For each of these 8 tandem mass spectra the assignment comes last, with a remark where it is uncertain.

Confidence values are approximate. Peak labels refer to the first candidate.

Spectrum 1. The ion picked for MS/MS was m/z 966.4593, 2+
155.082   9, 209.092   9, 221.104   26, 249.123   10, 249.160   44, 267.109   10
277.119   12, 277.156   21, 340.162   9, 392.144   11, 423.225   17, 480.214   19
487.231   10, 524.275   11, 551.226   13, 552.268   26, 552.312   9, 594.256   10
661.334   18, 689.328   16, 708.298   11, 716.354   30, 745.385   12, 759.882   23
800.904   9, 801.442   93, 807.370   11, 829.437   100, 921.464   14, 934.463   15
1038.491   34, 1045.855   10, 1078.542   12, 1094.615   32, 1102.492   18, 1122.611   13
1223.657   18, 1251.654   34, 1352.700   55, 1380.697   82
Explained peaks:
ion	m/z
y(4)	551.226
y(9)	1102.492
b(7)	716.354
b(8)	829.437
b(11)	1122.611
b(12)	1251.654
b(13)	1380.697
y(2)-18	249.123
y(4)-64	487.231
y(9)-64	1038.491
a(8)	801.442
a(11)	1094.615
a(12)	1223.657
a(13)	1352.700
int. PPVE	423.225
int. PPVEE	552.268
int. PPVEEH	689.328
Sequence: ARSC[+57.0215]IAGLPPVEEHM[+15.9949]TF at M+1 (90%)
Calculated monoisotopic mass: 1929.9077 Da | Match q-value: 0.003

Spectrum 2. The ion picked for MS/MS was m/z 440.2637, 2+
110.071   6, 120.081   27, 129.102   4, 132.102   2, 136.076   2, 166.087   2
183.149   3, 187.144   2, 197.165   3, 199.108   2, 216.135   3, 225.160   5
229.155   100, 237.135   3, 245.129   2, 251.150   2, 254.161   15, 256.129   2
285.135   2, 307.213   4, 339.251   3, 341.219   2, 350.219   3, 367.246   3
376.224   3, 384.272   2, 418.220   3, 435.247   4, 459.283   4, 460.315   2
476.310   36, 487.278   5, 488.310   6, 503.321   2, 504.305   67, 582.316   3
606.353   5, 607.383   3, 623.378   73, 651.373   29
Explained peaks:
ion	m/z
y(1)	132.102
y(2)	229.155
y(3)	376.224
b(2)	254.161
b(3)	367.246
b(4)	504.305
b(5)	651.373
b(2)-17	237.135
b(3)-17	350.219
b(4)-17	487.278
a(3)	339.251
a(4)	476.310
a(5)	623.378
int. FP	245.129
int. IH	251.150
int. HF	285.135
immonium H	110.071
immonium F	120.081
Sequence: PRIHFPL (99%)
Calculated monoisotopic mass: 878.5127 Da | Precursor error: +0.2 ppm | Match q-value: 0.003

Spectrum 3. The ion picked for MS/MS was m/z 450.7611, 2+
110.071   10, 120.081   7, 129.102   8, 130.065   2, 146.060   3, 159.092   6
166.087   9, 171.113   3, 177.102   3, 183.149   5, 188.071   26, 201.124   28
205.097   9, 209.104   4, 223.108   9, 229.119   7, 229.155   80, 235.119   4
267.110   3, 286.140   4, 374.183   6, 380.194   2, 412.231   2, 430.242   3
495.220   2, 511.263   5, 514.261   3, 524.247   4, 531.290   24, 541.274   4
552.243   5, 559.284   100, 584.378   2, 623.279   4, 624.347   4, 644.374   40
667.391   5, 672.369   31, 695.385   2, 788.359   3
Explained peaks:
ion	m/z
y(2)	229.155
b(4)	430.242
b(5)	559.284
b(6)	672.369
b(4)-18	412.231
b(5)-18	541.274
a(5)	531.290
a(6)	644.374
Sequence: RSVSELPI (65%) or none of these (35%)

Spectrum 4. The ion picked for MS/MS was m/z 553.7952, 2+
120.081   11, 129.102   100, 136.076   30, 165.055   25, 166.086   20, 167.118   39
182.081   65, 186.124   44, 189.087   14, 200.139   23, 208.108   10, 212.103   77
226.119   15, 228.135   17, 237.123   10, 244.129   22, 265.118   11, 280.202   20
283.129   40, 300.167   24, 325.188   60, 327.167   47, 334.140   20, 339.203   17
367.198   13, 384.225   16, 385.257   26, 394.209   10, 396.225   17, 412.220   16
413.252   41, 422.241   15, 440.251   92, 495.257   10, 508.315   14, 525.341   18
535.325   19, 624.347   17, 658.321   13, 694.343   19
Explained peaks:
ion	m/z
y(1)	182.081
y(2)	283.129
y(6)	694.343
b(2)	186.124
b(3)	300.167
b(4)	413.252
b(6)	624.347
y(2)-18	265.118
b(4)-17	396.225
a(4)	385.257
int. NIP	325.188
int. PNLS	412.220
immonium Y	136.076
Sequence: GKNIPNLSTY (99%)
Calculated monoisotopic mass: 1105.5768 Da | Precursor error: -0.8 ppm | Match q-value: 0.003

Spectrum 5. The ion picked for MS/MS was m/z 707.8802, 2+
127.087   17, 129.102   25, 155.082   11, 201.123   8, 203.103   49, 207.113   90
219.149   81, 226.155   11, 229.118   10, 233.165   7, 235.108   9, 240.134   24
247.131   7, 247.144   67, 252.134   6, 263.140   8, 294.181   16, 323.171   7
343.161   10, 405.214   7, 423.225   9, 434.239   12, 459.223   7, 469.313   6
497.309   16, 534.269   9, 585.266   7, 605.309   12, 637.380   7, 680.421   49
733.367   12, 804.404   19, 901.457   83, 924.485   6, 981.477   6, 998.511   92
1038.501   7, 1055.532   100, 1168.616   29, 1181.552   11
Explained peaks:
ion	m/z
y(4)	534.269
y(5)	605.309
y(6)	733.367
y(7)	804.404
y(8)	901.457
y(9)	998.511
y(10)	1055.532
y(11)	1168.616
b(2)	247.144
y(9)-17	981.477
y(10)-17	1038.501
a(2)	219.149
int. GP-28	127.087
int. GP	155.082
int. GPP	252.134
int. GPPA	323.171
int. PAQAIR	637.380
Sequence: VFIGPPAQAIRDM (99%)
Calculated monoisotopic mass: 1413.7439 Da | Precursor error: +1.4 ppm | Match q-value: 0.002

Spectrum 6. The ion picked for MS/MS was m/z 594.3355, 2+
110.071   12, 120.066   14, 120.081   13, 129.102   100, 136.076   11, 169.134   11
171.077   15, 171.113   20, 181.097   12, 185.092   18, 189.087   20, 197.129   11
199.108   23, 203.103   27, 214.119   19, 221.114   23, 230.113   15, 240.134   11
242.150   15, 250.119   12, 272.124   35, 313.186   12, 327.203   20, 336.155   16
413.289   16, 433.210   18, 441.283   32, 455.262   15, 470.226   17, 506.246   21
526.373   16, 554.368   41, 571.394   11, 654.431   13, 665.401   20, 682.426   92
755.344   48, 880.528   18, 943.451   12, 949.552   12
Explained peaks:
ion	m/z
y(1)	120.066
y(2)	221.114
y(5)	506.246
b(5)	441.283
b(6)	554.368
b(7)	682.426
b(9)	880.528
y(2)-18	203.103
b(7)-17	665.401
b(10)-18	949.552
a(5)	413.289
a(6)	526.373
a(7)	654.431
int. VGG	214.119
int. VGGV	313.186
int. GGVI	327.203
Sequence: KVGGVIQPTSTT (99%)
Calculated monoisotopic mass: 1186.6558 Da | Precursor error: +0.6 ppm | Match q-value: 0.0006

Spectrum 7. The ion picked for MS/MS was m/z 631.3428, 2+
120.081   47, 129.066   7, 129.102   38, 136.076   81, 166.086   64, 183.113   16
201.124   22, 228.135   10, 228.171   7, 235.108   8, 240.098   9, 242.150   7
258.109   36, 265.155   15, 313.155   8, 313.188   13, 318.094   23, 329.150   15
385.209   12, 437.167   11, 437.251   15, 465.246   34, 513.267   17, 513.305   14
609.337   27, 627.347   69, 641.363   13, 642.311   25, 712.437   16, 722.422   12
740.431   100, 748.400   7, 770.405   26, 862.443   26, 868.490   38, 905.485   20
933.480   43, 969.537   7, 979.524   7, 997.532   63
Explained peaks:
ion	m/z
y(1)	166.086
y(2)	265.155
b(2)	129.066
b(3)	228.135
b(7)	627.347
b(8)	740.431
b(9)	868.490
b(10)	997.532
b(7)-18	609.337
b(8)-18	722.422
b(10)-18	979.524
a(8)	712.437
a(10)	969.537
int. SI-18	183.113
int. SI	201.124
int. VK	228.171
int. QE-18	240.098
int. IQ	242.150
int. QE	258.109
int. KPS	313.188
int. PSSI	385.209
int. PSSIQ	513.267
int. PSSIQE	642.311
immonium F	120.081
Sequence: GAVKPSSIQEVF (99%)
Calculated monoisotopic mass: 1260.6714 Da | Precursor error: -0.3 ppm | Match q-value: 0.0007

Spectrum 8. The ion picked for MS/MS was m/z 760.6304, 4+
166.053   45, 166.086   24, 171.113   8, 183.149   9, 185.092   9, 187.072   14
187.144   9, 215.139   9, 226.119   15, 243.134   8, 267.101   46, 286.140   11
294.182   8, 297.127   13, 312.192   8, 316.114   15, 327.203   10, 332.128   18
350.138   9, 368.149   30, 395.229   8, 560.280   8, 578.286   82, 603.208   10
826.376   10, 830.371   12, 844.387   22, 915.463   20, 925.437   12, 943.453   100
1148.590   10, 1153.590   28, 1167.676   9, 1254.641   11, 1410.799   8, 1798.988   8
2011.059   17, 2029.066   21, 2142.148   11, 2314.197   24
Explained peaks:
ion	m/z
y(1)	166.086
y(2)	297.127
b(11)	1167.676
b(13)	1410.799
b(16)	1798.988
b(18)	2029.066
b(19)	2142.148
b(21)	2314.197
b(18)-18	2011.059
b(21)-18^2+	1148.590
Sequence: KAPTKVEKADVKDPQYETLN[+0.9840]GLGEEMF at M+1 (90%)
Calculated monoisotopic mass: 3037.4954 Da

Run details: The biological source of the sample is Caenorhabditis elegans. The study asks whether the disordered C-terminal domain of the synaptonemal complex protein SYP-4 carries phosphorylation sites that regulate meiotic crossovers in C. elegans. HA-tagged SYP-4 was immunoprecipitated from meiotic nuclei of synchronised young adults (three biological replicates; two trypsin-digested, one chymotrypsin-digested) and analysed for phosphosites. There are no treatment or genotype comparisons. Digested with chymotrypsin.